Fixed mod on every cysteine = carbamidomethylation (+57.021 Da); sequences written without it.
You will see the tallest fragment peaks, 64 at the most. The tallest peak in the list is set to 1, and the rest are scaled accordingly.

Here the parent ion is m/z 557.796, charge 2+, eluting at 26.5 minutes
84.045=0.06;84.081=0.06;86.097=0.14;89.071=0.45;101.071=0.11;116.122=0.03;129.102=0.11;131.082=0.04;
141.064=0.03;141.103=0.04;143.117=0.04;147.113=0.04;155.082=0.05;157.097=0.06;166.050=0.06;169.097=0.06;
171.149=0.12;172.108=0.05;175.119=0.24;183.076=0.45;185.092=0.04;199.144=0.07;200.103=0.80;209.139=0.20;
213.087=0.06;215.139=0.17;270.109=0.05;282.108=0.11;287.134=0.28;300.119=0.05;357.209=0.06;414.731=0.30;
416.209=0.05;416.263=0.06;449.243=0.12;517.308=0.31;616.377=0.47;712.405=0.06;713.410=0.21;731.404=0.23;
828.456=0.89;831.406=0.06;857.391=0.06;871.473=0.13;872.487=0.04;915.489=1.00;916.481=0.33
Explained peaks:
175.119	y1 +R
416.263	y3 +LQ
517.308	y4 +T
616.377	y5 +V
731.404	y6 +D
828.456	y7 +P
414.731	y7^2
915.489	y8 +S
200.103	b2 +AQ
287.134	b3 +S
449.243	y8-18^2
183.076	b2-17
270.109	b3-17
172.108	a2
157.097	int(SP-28)
185.092	int(SP)
213.087	int(PD)
215.139	int(TL)
282.108	int(SPD-18)
300.119	int(SPD)
84.045	imm(Q-17)
86.097	imm(L/I)
101.071	imm(Q)
Sequence: AQSPDVTLQR 0.99
Elemental formula: C46H79N15O17
Monoisotopic mass: 1113.5778 Da
Matched intensity: 72%
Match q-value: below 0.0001
Observed mass: 1113.577 Da
Order not shown by the fragments: A1-Q2, L8-Q9

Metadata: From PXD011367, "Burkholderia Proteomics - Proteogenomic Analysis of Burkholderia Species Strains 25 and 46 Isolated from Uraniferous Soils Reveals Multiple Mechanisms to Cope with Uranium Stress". The biological material was derived from Burkholderia sp. H5.7(2011). Sample conditions: strain: SRS-46; genome: SAMN08567954; material: cells; treatment: uranyl nitrate; dose: 1000 µM uranium; time: 1 day; medium: 4 M medium with 0.04% yeast extract. Proteins were digested with trypsin. Spectra were acquired on Q Exactive.